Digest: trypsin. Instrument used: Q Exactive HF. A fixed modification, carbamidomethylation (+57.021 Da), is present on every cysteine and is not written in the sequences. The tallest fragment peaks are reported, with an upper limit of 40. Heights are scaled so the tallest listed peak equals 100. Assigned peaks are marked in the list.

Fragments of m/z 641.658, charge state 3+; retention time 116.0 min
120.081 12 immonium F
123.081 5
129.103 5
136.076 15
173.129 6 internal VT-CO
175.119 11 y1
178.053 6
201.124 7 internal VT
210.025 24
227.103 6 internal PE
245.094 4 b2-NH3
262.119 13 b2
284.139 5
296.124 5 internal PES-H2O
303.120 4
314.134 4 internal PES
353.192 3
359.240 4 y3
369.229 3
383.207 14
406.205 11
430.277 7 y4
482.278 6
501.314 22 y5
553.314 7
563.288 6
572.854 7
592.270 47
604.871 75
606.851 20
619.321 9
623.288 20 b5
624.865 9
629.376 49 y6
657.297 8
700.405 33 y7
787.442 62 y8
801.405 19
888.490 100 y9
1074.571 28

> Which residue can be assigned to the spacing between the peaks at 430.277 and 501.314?
The gap amounts to 71.037; the matching residue is alanine (A) at residue mass 71.037.

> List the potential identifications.
FNVDFPESVTSAQAAAIR
Est. probability: 0.99

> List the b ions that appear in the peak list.
b2 and b5.

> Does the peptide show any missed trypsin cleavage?
No missed sites.